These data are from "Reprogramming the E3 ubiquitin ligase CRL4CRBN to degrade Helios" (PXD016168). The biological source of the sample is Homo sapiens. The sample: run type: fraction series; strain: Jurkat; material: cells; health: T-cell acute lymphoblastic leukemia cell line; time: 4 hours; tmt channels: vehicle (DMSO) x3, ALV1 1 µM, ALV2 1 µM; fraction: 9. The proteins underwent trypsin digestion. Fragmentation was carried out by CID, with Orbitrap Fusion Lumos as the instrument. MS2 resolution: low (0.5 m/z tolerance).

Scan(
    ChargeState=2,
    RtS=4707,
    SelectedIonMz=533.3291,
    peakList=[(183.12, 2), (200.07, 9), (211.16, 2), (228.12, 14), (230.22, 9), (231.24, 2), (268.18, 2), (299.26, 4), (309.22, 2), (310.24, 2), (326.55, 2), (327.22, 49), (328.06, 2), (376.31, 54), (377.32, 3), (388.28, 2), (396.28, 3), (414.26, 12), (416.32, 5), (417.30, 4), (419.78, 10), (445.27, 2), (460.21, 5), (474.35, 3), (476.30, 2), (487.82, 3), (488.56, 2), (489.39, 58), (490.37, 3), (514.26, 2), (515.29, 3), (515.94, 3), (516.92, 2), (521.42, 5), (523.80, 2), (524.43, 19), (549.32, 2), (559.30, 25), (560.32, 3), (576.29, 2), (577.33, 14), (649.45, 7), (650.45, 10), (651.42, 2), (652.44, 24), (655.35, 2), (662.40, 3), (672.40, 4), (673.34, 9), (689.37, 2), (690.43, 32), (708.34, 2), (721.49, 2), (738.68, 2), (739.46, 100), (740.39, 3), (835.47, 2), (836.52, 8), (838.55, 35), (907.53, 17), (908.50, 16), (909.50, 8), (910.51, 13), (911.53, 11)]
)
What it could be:
1. NLVSYLK(+229.16) - confident
Modifications: a TMT 6/10/11-plex tag on K7 | Molecular formula: C47[13C]4H85N10[15N]O13 | Calculated mass: 1064.6433 Da | Precursor mass error: +0.3 ppm | Intensity explained: 74% | Backbone bonds with an ion: 5 of 6 | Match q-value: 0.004 | Measured neutral mass: 1064.644 Da | Order taken from the database: N1-L2
Annotation:
ion	m/z
a_2	200.07
b_2-NH3	211.16
b_2	228.12
a_3	299.26
b_3-H2O	309.22
b_3	327.22
y_1	376.31
y_1 isotope	377.32
b_4-H2O	396.28
b_4	414.26
y_5^2+	419.78
y_2	489.39
y_2 isotope	490.37
precursor-H2O^2+	524.43
b_5-H2O	559.30
b_5	577.33
y_3	652.44
a_6	662.40
b_6-H2O	672.40
b_6-NH3	673.34
b_6	690.43
y_4-H2O	721.49
y_4	739.46
y_4 isotope	740.39
y_5	838.55